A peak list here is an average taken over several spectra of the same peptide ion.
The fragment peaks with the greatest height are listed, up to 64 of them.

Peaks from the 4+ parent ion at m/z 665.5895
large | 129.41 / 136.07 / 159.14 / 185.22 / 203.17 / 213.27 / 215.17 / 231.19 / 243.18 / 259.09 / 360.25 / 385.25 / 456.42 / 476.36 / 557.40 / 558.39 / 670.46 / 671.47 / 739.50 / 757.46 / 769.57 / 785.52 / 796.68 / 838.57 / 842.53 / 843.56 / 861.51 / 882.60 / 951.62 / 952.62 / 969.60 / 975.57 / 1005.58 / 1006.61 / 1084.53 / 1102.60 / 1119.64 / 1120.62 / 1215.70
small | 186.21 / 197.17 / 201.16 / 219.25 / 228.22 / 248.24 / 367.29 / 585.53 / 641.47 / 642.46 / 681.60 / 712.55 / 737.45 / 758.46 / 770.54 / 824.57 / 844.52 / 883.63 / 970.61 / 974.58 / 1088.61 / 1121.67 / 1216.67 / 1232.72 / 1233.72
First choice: VISFHGAGLSVTEEINYGDITAHTK (prob. 0.99)
Chemical formula: C118H183N31O39 | Calculated mass: 2658.3289 Da | Order not shown by the fragments: V1-I2, S3-G6
What each peak is:
y2: 248.24
y3: 385.25
y4: 456.42
y5: 557.40
y6: 670.46
y7: 785.52
y8: 842.53
y9: 1005.58
y10: 1119.64
y11: 1232.72
y12^2: 681.60
y14^2: 796.68
y18^2: 974.58
b2: 213.27
b6: 641.47
b7: 712.55
b8: 769.57
b9: 882.60
b10: 969.60
b12^2: 585.53
b24^3: 838.57
y2-NH3: 231.19
y3-H2O: 367.29
y8-H2O: 824.57
b10-H2O: 951.62
a2: 185.22
b21^2 or y10-NH3: 1102.60
immonium Y: 136.07
y5 13C: 558.39
y6 13C: 671.47
b8 13C: 770.54
y8 13C: 843.56
b9 13C: 883.63
b10-H2O 13C: 952.62
b10 13C: 970.61
y9 13C: 1006.61
y10 13C: 1120.62
y11 13C: 1233.72

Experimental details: Origin (species): Zea mays. The method of fragmentation was HCD. Low-resolution MS/MS; allow 0.5 m/z on fragment masses.